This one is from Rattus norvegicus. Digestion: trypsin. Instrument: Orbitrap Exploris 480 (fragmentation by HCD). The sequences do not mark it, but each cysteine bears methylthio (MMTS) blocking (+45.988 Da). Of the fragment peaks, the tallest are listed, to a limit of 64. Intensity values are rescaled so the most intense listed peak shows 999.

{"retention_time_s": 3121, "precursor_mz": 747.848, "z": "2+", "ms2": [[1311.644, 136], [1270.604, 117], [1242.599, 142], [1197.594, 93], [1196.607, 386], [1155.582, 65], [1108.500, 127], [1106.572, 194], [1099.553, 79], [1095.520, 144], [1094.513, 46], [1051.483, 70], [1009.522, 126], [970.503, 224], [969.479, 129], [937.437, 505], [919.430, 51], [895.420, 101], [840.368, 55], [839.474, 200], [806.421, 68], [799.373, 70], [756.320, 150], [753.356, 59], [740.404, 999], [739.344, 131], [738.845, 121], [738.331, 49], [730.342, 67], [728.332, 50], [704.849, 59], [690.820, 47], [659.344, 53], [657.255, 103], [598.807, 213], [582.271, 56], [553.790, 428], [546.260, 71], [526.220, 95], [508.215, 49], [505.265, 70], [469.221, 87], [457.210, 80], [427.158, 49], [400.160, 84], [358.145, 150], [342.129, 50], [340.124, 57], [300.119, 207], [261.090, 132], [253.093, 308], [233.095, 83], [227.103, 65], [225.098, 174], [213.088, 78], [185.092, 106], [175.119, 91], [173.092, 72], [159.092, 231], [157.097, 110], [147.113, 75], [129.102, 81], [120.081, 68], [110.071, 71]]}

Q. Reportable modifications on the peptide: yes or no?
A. None to report.

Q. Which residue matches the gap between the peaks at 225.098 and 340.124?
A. The residue matching the gap of 115.026 is aspartate (D), residue mass 115.027.

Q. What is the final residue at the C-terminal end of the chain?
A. Residue: arginine (R).

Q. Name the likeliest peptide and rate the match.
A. SHDSVYFLGGAEGR
Conf.: 0.90
Other contenders: n/a

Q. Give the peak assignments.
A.
| m/z | ion |
|---|---|
| 110.071 | imm. H |
| 120.081 | imm. F |
| 175.119 | y1 |
| 225.098 | b2 |
| 340.124 | b3 |
| 427.158 | b4 |
| 508.215 | b5-H2O |
| 526.220 | b5 |
| 546.260 | y6 |
| 659.344 | y7 |
| 738.845 | precursor-H2O^2 |
| 739.344 | precursor-NH3^2 |
| 806.421 | y8 |
| 969.479 | y9 |
| 1155.582 | y11 |
| 1270.604 | y12 |

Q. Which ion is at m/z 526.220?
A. It is b5 at m/z 526.220: the first 5 residues (SHDSV), charge 1+.